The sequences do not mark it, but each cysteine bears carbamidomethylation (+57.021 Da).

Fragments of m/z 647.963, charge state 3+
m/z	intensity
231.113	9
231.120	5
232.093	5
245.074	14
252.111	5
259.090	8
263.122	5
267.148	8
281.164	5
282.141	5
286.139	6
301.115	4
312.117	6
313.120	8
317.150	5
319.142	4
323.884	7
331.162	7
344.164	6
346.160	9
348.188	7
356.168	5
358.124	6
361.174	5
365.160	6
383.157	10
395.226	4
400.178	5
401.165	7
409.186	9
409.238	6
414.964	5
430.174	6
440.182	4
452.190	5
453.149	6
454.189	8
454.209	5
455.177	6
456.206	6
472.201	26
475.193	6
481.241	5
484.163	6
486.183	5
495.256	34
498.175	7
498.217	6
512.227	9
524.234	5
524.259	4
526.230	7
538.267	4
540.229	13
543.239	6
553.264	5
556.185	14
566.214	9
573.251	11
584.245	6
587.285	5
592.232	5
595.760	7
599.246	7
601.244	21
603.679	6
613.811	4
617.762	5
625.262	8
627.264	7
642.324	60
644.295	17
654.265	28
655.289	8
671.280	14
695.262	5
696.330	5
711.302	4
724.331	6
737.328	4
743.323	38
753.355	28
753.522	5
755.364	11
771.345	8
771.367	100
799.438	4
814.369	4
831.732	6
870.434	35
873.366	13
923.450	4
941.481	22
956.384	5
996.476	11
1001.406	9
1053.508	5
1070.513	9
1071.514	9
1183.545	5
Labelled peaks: 245.07 b2+ | 259.09 internal EE | 331.16 y3-NH3+ | 348.19 y3+ | 401.17 internal EAAE | 409.19 internal FFN | 454.19 b4-H2O+ | 455.18 b4-NH3+ | 472.20 b4+ | 495.26 y4+ | 573.25 a5+ | 601.24 b5+ | 642.32 y5+ | 743.32 b7+ | 753.36 y6-H2O+ | 771.37 y6+ | 870.43 y7+ | 1001.41 b9+ | 1070.51 y9+ | 1071.51 y9+ isotope
Sequence: EDVQEAAEEAVEFFNSK - 99%
Elemental formula: C84H124N20O33; Theoretical neutral mass: 1940.8640 Da; Explained intensity: 45%; Bonds covered: 11 of 16; Precursor neutral mass: 1940.867 Da; Stretches of unproven order: E1-D2, V3-Q4, N15-K17

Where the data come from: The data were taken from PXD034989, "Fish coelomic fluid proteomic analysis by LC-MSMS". Enzymatic digestion was performed using trypsin. Instrument used: timsTOF Pro.